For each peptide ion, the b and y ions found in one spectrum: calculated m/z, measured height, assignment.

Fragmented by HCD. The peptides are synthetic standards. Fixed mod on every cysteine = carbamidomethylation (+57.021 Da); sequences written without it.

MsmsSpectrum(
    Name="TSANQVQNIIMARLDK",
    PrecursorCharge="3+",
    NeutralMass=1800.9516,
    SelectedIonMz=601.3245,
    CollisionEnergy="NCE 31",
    mz_values=[147.113,189.087,260.124,262.140,367.205,374.167,375.224,423.747,480.289,502.226,531.325,537.310,602.362,650.874,714.903,733.403,771.925,807.443,843.396,846.487,850.959,956.480,959.571,1073.614,1201.672,1300.741],
    intensity_values=[18,40,3,4,9,11,2,8,2,12,10,11,27,48,28,82,44,64,10,100,19,7,17,33,31,10],
    assignment=["y1","b2","b3","y2","y6^2+","b4","y3","y7^2+","y8^2+","b5","y4","y9^2+","y5","y11^2+","y12^2+","y6","y13^2+","y14^2+","b8","y7","y15^2+","b9","y8","y9","y10","y11"]
)

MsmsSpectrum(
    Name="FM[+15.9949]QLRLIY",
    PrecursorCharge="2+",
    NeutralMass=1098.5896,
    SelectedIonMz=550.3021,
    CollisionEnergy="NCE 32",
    mz_values=[182.081,295.111,295.165,346.681,403.223,423.170,459.765,564.350,677.434,692.355,805.493,918.523,952.528],
    intensity_values=[45,17,7,58,27,6,2,16,25,28,100,12,14],
    assignment=["y1","b2","y2","b5^2+","b6^2+","b3","b7^2+","y4","y5","b5","y6","b7","y7"]
)

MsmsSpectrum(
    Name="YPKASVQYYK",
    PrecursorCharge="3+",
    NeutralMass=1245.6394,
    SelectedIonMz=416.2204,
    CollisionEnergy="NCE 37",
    mz_values=[147.113,195.113,261.123,274.147,310.176,389.218,460.255,473.239,493.769,542.295,547.287,601.298,646.356,700.366,774.414,787.398,858.436,986.531],
    intensity_values=[100,3,10,2,99,8,8,46,5,3,18,17,11,6,8,13,32,11],
    assignment=["y1","b3^2+","b2","b5^2+","y2","b3","b4","y3","y8^2+","y9^2+","b5","y4","b6","y5","b7","y6","y7","y8"]
)

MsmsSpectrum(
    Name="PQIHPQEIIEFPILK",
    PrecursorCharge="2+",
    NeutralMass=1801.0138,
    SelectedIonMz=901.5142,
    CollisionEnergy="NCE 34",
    mz_values=[147.113,226.119,260.197,339.203,415.711,470.334,472.253,476.262,528.795,593.317,617.402,663.887,666.851,701.373,715.377,732.417,771.919,830.416,943.500,1056.584,1101.655,1185.626,1326.767,1332.695,1429.747,1463.826,1542.832],
    intensity_values=[40,100,79,71,7,86,31,67,6,51,37,8,23,11,6,16,5,28,42,19,6,55,96,74,4,5,6],
    assignment=["y1","b2","y2","b3","b7^2+","y4","b8^2+","b4","b9^2+","b10^2+","y5","y11^2+","b11^2+","b6","b12^2+","y12^2+","b13^2+","b7","b8","b9","y9","b10","y11","b11","b12","y12","b13"]
)

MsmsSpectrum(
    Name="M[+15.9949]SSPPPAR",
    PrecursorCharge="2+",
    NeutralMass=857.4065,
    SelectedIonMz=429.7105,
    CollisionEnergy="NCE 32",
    mz_values=[175.119,220.634,235.075,269.161,322.107,343.209,440.262,537.314,624.346,711.378],
    intensity_values=[8,6,51,37,6,16,44,100,36,17],
    assignment=["y1","y4^2+","b2","y5^2+","b3","y3","y4","y5","y6","y7"]
)

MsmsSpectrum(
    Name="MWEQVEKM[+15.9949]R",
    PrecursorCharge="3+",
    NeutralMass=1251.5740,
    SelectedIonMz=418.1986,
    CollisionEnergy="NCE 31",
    mz_values=[175.119,318.127,322.154,339.684,403.713,450.249,468.234,561.274,579.292,678.360,806.419,935.461],
    intensity_values=[50,24,19,16,27,51,69,100,87,92,72,40],
    assignment=["y1","b2","y2","y5^2+","y6^2+","y3","y7^2+","y8^2+","y4","y5","y6","y7"]
)

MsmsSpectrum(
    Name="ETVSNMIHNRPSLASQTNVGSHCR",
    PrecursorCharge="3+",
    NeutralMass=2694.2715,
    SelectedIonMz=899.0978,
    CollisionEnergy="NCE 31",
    mz_values=[175.119,231.098,330.166,335.150,358.169,417.198,465.714,472.209,559.241,573.259,591.788,616.262,662.281,683.830,715.330,740.372,757.362,775.891,819.407,829.373,835.413,883.436,892.434,912.424,930.421,960.964,990.981,1017.506,1058.480,1083.026,1140.048,1145.512,1182.568,1183.564,1216.549,1233.098,1329.633,1513.718],
    intensity_values=[14,26,8,5,3,3,3,9,5,3,4,34,6,4,10,6,6,7,4,16,19,9,55,6,22,100,4,68,7,30,38,21,3,80,9,15,5,14],
    assignment=["y1","b2","b3","y2","y6^2+","b4","y8^2+","y3","y4","y10^2+","b10^2+","y5","b6","b12^2+","y6","b13^2+","y14^2+","b14^2+","b15^2+","y7","y15^2+","b16^2+","y16^2+","b8","y8","y17^2+","b18^2+","y18^2+","y9","y19^2+","y20^2+","y10","b10","y21^2+","y11","y22^2+","y12","y14"]
)

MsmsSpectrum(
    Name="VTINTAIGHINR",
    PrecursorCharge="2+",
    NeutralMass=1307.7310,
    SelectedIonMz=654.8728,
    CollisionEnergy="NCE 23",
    mz_values=[201.123,289.162,498.273,539.305,554.815,596.326,605.339,709.410,780.448,881.495,995.538,1108.622],
    intensity_values=[25,25,38,25,88,100,38,62,50,38,50,12],
    assignment=["b2","y2","y9^2+","y4","y10^2+","y5","y11^2+","y6","y7","y8","y9","y10"]
)